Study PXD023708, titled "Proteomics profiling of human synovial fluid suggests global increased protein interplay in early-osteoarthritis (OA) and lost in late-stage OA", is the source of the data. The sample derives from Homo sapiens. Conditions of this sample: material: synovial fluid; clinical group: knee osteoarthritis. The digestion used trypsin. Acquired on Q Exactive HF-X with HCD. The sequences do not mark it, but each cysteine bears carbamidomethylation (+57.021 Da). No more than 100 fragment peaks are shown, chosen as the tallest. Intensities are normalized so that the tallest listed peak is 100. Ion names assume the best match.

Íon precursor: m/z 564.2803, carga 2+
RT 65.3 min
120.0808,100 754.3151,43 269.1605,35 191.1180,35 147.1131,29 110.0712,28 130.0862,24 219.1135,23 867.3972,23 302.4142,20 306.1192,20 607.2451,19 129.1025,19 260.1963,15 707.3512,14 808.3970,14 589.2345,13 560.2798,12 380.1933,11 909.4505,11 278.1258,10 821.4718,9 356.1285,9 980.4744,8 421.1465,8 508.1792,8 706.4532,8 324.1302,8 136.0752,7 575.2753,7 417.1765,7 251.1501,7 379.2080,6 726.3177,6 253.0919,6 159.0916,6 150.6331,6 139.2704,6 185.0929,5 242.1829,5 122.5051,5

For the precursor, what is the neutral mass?
1126.546 Da. Working: subtract the proton mass 1.00728 from the m/z, then multiply by 2.

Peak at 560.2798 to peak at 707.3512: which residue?
With a residue mass of 147.0684, phenylalanine (F) matches the gap of 147.0714.

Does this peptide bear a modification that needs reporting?
No reportable modification.

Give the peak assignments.
269.16  y2 +HL
560.28  y4 +YQ
707.35  y5 +F
808.40  y6 +T
909.45  y7 +T
980.47  y8 +A
219.11  b2 +FA
251.15  y2-H2O
379.21  y3-H2O
380.19  y3-NH3
191.12  a2
110.07  imm. H
120.08  imm. F
136.08  imm. Y

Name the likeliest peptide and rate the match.
* FATTFYQHL (secure, 99%)

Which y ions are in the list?
y2, y4, y5, y6, y7 and y8.

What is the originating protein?
Antithrombin-III (SERPINC1, P01008), residues 90 to 98.